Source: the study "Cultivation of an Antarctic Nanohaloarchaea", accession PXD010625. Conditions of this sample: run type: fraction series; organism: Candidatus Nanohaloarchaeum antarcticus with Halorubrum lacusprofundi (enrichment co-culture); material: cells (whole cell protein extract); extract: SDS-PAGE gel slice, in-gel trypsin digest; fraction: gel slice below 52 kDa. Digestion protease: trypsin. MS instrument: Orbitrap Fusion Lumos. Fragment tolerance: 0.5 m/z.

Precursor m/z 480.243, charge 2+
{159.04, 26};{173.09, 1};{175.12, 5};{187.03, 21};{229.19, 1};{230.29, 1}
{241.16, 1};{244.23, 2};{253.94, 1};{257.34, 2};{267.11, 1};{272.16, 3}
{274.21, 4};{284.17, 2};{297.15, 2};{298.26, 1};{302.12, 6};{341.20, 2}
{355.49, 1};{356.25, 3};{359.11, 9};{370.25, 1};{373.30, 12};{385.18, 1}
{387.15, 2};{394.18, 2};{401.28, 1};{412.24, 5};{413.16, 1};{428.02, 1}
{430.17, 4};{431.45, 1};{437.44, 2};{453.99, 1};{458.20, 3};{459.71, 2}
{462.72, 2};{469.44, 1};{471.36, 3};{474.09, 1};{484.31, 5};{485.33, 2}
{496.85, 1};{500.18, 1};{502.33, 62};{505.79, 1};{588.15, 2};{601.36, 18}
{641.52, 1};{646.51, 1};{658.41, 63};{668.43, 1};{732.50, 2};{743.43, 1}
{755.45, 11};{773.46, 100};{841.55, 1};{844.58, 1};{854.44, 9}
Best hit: DADGVEVVR
Certainty: firm
Modifications: none; Elemental formula: C39H66N12O16; Cleavages seen: 6 of 8; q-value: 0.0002; Precursor neutral mass: 958.471 Da
Fragment ions: {"159.04": "a2", "175.12": "y1", "187.03": "b2", "284.17": "b3-18", "302.12": "b3", "341.20": "b4-18", "356.25": "y3-17", "359.11": "b4", "373.30": "y3", "430.17": "a5", "458.20": "b5", "471.36": "p-18(2+)", "484.31": "y4-18", "502.33": "y4", "601.36": "y5", "658.41": "y6", "755.45": "y7-18", "773.46": "y7"}